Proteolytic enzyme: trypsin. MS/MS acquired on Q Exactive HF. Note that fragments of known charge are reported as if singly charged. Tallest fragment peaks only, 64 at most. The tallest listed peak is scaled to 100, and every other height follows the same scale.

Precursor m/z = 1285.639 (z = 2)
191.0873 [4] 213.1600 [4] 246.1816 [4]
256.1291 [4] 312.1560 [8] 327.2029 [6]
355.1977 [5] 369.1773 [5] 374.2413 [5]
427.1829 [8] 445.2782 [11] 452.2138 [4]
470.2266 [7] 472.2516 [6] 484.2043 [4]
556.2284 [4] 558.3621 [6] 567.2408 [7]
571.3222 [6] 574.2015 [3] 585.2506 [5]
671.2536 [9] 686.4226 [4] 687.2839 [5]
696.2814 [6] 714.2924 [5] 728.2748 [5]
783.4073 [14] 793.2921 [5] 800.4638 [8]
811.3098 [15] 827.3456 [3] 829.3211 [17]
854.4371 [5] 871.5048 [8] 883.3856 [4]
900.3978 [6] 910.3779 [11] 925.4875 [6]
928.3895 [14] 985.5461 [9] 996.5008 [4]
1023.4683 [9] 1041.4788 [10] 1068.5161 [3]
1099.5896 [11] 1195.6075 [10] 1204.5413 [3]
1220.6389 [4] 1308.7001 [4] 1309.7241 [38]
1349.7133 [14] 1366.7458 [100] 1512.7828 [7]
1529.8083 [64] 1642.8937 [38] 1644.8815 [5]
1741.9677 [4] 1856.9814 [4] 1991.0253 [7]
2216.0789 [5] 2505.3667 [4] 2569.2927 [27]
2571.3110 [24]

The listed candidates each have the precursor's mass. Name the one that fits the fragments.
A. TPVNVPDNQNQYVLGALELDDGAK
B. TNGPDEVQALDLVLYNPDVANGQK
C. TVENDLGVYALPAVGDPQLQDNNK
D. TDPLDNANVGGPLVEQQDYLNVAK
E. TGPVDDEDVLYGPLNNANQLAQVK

Answer: E

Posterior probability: 0.99
Peak identities:
ion	m/z
int VL	213.1600
y2	246.1816
b3	256.1291
int PVD	312.1560
a4	327.2029
b4	355.1977
int GPVD	369.1773
y3	374.2413
int PVDD	427.1829
y4	445.2782
b5-H2O	452.2138
b5	470.2266
int PVDDE	556.2284
y5	558.3621
b6-H2O	567.2408
b6	585.2506
int PVDDED	671.2536
y6	686.4226
b7-H2O	696.2814
b7	714.2924
y7	800.4638
b8-H2O	811.3098
b8	829.3211
y8	871.5048
a9	900.3978
b9-H2O	910.3779
b9	928.3895
y9	985.5461
b10-H2O	1023.4683
b10	1041.4788
y10	1099.5896
b11	1204.5413
y12	1309.7241
y13-NH3	1349.7133
y13	1366.7458
y14-NH3	1512.7828
y14	1529.8083
y15	1642.8937
y16	1741.9677
y17	1856.9814
y20	2216.0789